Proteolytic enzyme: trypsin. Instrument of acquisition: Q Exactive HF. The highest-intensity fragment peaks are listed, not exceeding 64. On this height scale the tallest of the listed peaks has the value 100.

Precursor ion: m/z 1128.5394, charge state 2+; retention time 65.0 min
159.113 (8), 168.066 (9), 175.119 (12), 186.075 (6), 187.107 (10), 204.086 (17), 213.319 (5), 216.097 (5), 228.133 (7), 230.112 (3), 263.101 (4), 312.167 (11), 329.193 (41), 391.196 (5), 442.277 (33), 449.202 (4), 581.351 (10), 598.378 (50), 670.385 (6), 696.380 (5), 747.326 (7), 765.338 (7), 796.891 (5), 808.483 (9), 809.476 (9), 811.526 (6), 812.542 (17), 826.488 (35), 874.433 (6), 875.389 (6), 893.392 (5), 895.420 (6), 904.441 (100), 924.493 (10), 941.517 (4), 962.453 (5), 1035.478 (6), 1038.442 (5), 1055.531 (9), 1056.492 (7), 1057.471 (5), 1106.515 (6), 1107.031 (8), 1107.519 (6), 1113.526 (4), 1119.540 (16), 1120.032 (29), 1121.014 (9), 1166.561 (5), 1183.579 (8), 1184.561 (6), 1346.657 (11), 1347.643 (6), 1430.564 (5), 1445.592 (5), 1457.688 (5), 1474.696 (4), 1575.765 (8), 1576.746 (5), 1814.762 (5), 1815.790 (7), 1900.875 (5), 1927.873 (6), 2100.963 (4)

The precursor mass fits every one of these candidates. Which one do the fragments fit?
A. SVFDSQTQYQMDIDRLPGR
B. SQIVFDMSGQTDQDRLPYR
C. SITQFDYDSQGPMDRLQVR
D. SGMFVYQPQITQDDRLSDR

The answer is A.

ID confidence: 99%
Peaks accounted for:
* 159.113 = a2
* 175.119 = y1
* 187.107 = b2
* 216.097 = int. SQ
* 230.112 = int. QT
* 263.101 = int. FD
* 312.167 = y3-NH3
* 329.193 = y3
* 442.277 = y4
* 449.202 = b4
* 581.351 = y5-NH3
* 598.378 = y5
* 696.380 = y6-NH3
* 747.326 = b7-H2O
* 765.338 = b7
* 796.891 = y13 2+
* 808.483 = y7-H2O
* 826.488 = y7
* 875.389 = b8-H2O
* 893.392 = b8
* 904.441 = y15 2+
* 924.493 = y8-NH3
* 941.517 = y8
* 1035.478 = y17 2+
* 1038.442 = b9-H2O
* 1055.531 = y9-NH3
* 1119.540 = prec-H2O 2+
* 1120.032 = prec-NH3 2+
* 1183.579 = y10-NH3
* 1346.657 = y11-NH3
* 1474.696 = y12-NH3
* 1575.765 = y13-NH3
* 1927.873 = b16